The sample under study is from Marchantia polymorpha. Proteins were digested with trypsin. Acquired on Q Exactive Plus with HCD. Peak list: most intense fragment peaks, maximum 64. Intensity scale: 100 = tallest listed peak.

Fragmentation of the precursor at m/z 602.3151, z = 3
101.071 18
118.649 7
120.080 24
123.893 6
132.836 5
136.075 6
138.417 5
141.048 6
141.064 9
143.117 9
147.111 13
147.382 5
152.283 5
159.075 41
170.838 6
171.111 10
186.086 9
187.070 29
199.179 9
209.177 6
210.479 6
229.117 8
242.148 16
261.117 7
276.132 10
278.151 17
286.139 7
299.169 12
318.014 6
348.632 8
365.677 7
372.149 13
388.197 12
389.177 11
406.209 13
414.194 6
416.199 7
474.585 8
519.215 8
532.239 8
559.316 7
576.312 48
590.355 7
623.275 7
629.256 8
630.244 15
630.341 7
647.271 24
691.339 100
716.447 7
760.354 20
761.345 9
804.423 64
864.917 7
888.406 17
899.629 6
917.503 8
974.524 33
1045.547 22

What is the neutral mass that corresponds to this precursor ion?
1803.923 Da, obtained as 3 × (m/z − 1.00728).

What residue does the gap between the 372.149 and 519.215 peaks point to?
Gap 147.066: phenylalanine (F), residue mass 147.068.

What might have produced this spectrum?
DAGQFGAIAGLLDGLQMK, 99%

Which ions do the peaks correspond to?
y1 = 147.111; y2 = 278.151; y3 = 406.209; y5 = 576.312; y6 = 691.339; y7 = 804.423; y8 = 917.503; y9 = 974.524; b2 = 187.070; b4 = 372.149; b5 = 519.215; b7 = 647.271; b8 = 760.354; b10 = 888.406; y3-H2O = 388.197; y3-NH3 = 389.177; b7-H2O = 629.256; b7-NH3 = 630.244; a2 = 159.075; internal-GL-CO = 143.117; internal-GL = 171.111; internal-GQ = 186.086; internal-LD = 229.117; internal-LQ = 242.148; internal-QF = 276.132; internal-LDG = 286.139; internal-GLQ = 299.169; internal-DGLQ = 414.194; Q immonium = 101.071; F immonium = 120.080

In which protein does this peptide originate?
FAS1 domain-containing protein (Mp_1g16270, A0AAF6AQS1), residues 82 to 99 (shared; other genes: 1).

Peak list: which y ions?
y1, y2, y3, y5, y6, y7, y8 and y9.